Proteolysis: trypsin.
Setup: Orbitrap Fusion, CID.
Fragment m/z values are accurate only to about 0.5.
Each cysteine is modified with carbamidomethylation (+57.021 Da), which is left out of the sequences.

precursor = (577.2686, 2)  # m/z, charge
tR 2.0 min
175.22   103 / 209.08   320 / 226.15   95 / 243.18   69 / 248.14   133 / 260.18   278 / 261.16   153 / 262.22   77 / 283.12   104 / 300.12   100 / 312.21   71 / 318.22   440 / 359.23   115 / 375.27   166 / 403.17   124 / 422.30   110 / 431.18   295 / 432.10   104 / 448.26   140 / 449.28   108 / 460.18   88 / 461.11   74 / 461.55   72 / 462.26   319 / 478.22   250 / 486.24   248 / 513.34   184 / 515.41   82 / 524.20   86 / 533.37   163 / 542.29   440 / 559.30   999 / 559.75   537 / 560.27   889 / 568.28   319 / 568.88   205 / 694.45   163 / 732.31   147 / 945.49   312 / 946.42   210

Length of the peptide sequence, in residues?
The peptide is 13 residues long.

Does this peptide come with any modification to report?
No modifications to list.

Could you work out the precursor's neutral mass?
1152.523 Da [(m/z − 1.00728) × 2].

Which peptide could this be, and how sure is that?
  AHGGVAAEGGGDR, probability 0.98

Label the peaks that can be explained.
175.22 y1+, 209.08 b2+, 248.14 b3-H2O+, 422.30 b5+, 568.28 precursor-H2O++, 732.31 y8+, 945.49 y11+, 946.42 y11+ isotope